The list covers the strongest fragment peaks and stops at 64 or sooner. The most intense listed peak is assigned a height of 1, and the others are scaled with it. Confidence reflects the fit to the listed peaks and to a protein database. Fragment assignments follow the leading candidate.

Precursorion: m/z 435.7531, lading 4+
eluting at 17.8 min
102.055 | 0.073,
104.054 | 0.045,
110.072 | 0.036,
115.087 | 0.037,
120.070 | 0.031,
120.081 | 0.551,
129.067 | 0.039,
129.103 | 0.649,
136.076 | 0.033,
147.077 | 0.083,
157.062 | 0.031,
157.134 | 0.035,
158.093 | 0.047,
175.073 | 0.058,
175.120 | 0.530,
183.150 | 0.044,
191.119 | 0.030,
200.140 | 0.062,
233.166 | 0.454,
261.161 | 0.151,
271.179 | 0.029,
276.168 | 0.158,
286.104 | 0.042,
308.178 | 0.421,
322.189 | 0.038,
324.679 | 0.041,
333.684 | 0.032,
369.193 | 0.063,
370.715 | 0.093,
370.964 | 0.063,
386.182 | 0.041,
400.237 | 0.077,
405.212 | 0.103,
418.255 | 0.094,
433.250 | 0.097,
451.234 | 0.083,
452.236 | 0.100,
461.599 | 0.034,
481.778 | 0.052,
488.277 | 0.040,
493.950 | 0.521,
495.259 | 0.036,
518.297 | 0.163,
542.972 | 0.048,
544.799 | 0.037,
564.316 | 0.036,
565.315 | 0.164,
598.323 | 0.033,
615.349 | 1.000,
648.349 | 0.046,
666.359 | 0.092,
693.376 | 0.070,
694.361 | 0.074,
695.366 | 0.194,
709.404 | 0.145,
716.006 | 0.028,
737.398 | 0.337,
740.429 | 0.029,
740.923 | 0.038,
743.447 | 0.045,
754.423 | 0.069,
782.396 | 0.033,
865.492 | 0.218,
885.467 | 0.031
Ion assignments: y1+ +R 175.120 | y2+ +T 276.168 | y3+ +E 405.212 | y4+ +L 518.297 | y5+ +P 615.349 | y5++ 308.178 | y6+ +K 743.447 | y12+++ 461.599 | y13+++ +P 493.950 | y13++++ 370.715 | y14+++ +F 542.972 | b2+ +IF 261.161 | y1-NH3+ 158.093 | y5-NH3+ 598.323 | a2+ 233.166 | AK internal 200.140 | PDR internal 369.193 | PDRPV internal 565.315 | PDRPVT internal 666.359 | imm. E 102.055 | imm. F 120.081 | y13++++ M+1 370.964
Sequence: IFPDRPVTAKPLETR
Estimated probability: 99%
Mods: none | Chemical formula: C79H130N22O22 | Calculated monoisotopic mass: 1738.9730 Da | Bonds covered: 9 of 14 | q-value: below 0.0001 | Observed mass: 1738.983 Da | Stretches of unproven order: D4-A9

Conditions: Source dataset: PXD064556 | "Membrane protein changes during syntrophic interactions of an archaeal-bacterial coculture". The study covers Nitratidesulfovibrio vulgaris str. Hildenborough and Methanococcus maripaludis S2. Sample details: material: whole cells; medium: CCMA medium, anaerobic, 37 °C; time: stationary phase. Peptides were generated by digestion with trypsin. Acquisition details: instrument Orbitrap Exploris 480, fragmentation HCD.